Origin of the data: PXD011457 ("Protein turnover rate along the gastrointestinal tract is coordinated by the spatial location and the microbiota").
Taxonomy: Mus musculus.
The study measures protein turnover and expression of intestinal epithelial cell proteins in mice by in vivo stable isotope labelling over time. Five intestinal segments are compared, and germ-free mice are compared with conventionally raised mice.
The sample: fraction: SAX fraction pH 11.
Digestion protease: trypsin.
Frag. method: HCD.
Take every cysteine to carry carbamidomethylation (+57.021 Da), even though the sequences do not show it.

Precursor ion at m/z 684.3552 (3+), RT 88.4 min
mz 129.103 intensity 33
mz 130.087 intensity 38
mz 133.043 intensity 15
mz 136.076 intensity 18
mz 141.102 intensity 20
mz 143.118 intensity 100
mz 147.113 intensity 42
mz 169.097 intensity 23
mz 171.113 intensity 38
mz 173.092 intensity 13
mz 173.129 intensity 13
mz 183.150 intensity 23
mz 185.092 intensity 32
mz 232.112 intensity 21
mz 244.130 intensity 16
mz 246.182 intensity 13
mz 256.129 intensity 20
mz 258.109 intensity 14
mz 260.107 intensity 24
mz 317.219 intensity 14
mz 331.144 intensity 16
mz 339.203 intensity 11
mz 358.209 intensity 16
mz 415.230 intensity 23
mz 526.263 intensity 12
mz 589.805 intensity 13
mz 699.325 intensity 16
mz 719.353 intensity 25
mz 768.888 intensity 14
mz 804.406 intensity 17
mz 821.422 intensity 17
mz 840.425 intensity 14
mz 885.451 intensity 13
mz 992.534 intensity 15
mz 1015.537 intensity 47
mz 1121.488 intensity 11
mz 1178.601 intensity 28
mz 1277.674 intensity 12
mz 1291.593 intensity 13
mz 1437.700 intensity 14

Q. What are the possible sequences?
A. GITTAAVCVYPARVCDAVK
Confidence: confident, 99%
Runners-up: none found

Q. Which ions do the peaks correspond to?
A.
ion	m/z
y1-H2O	129.103
y1-NH3	130.087
immonium C(cam)	133.043
immonium Y	136.076
PA-CO internal	141.102
a2	143.118
y1	147.113
PA internal	169.097
b2	171.113
TA internal	173.092
VC-CO internal	232.112
TAA internal	244.130
y2	246.182
VC internal	260.107
y3	317.219
AVC internal	331.144
y10^2+	589.805
PARVCD internal	699.325
y12^2+	719.353
y13^2+	768.888
y14^2+	804.406
y9	1015.537
y10	1178.601
y11	1277.674
y12	1437.700